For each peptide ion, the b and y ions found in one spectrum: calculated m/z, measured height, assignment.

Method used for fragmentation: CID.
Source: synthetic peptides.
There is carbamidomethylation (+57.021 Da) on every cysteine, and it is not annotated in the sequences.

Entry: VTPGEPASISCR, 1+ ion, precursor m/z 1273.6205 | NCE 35
535.266 2 y4
622.298 4 y5
652.330 3 b7
693.335 1 y6
739.362 1 b8
790.388 100 y7
852.446 2 b9
919.430 2 y8
976.452 3 y9
1073.504 24 y10
1099.509 1 b11
1174.552 1 y11

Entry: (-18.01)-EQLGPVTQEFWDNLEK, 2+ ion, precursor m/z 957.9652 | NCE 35
276.155 2 y2
353.182 6 b3
389.239 4 y3
410.203 12 b4
503.282 10 y4
507.256 6 b5
540.753 3 y8^2
606.325 44 b6
618.309 32 y5
704.841 1 y11^2
707.372 15 b7
753.367 48 y12^2
781.878 100 y13^2
804.389 32 y6
835.431 3 b8
838.420 58 y14^2
902.449 3 y15^2
951.457 8 y7
964.473 7 b9
1080.500 28 y8
1111.542 13 b10
1208.558 24 y9
1297.621 13 b11
1309.606 77 y10
1408.674 1 y11
1412.648 2 b12
1505.727 6 y12
1526.691 3 b13
1562.749 2 y13
1639.775 7 b14
1768.818 9 b15

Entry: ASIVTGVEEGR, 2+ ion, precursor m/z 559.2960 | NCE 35
232.140 7 y2
272.160 14 b3
323.661 1 y6^2
361.183 11 y3
371.229 25 b4
374.185 2 y7^2
423.719 5 y8^2
472.277 30 b5
480.261 18 y9^2
490.226 34 y4
523.777 7 y10^2
529.298 10 b6
589.294 17 y5
628.366 16 b7
646.315 83 y6
747.363 100 y7
757.409 6 b8
846.432 41 y8
886.452 6 b9
943.473 1 b10
959.516 4 y9